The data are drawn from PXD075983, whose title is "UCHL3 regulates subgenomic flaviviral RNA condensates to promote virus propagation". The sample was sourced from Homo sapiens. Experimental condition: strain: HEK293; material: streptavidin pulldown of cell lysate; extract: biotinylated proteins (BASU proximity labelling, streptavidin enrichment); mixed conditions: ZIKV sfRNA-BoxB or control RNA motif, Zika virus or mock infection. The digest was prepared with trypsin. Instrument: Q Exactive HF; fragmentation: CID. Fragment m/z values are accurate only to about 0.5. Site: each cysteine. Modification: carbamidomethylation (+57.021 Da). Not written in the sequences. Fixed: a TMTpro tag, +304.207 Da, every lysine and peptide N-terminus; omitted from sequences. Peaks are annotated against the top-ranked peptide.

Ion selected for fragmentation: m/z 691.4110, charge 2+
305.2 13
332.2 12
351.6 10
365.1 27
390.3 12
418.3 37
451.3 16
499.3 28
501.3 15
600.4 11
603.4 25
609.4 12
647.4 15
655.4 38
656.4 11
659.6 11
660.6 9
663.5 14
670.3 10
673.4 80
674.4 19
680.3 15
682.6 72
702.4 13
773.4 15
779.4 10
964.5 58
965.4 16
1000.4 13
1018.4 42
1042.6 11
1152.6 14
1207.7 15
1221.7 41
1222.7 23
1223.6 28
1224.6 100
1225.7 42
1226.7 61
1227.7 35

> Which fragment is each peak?
parent-H2O++ 682.6
y(9) 964.5
b(1) 418.3
b(3) 603.4
y(9) isotope 965.4
y(6) 680.3
b(5) 773.4
b(9) 1207.7
y(5)++ or y(2)-NH3 305.2
b(4) 702.4
a(1) 390.3
y(5) 609.4
b(8)-H2O 1042.6
y(7) 779.4

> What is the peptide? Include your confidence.
LGQVASSLFR [0.99]